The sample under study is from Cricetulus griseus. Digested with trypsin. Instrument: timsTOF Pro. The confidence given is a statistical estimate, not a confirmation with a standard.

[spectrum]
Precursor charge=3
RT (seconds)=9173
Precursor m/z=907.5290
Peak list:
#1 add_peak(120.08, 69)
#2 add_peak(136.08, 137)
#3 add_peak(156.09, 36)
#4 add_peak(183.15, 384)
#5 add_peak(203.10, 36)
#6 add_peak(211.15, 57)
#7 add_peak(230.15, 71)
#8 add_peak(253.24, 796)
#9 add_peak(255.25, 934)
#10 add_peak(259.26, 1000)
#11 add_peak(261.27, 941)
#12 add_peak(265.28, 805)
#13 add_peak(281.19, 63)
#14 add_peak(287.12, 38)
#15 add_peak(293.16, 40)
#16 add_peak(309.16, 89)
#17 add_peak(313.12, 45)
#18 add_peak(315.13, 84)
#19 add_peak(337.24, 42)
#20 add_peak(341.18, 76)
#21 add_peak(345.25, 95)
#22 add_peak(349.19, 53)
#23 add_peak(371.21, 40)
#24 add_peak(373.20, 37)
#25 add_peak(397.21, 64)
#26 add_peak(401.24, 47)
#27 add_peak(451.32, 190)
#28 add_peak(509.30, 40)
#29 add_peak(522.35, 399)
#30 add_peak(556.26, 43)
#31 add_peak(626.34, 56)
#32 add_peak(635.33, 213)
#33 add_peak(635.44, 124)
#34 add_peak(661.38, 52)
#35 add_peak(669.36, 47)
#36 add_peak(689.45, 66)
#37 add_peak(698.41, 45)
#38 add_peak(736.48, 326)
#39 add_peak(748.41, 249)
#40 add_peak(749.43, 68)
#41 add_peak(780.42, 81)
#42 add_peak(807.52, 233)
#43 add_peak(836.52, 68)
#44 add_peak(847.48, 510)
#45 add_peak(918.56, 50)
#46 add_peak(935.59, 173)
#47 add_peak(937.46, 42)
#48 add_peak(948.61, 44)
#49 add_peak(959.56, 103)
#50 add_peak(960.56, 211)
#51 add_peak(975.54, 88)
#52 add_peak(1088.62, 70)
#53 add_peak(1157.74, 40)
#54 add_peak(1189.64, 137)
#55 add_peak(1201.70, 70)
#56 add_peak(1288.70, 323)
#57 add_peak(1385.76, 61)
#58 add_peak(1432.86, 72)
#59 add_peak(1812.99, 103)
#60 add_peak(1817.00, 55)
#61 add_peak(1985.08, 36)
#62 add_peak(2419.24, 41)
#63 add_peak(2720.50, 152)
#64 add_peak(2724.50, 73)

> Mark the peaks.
[(847.48, "b5"), (522.35, "y2"), (736.48, "y4"), (1288.70, "b10"), (748.41, "b4"), (807.52, "y5"), (635.33, "b3"), (960.56, "b6"), (451.32, "y1"), (935.59, "y6"), (1189.64, "b9"), (635.44, "y3"), (1432.86, "y11"), (1385.76, "b11"), (626.34, "internal PISSIQ"), (918.56, "y6-NH3"), (401.24, "internal ISSI"), (1985.08, "b17")]

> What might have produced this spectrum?
(tmtpro)-SQDLVLGGDVPISSIQATIAK(tmtpro), 99%

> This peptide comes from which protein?
Tyrosine-protein phosphatase non-receptor type 23 (Ptpn23, A0A8C2MAH0), residues 1556 to 1576 (not unique: other genes encoding it, 1).

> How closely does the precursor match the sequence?
The error is +1.3 ppm, given a calculated m/z of 907.5278.

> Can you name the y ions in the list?
y1, y2, y3, y4, y5, y6 and y11.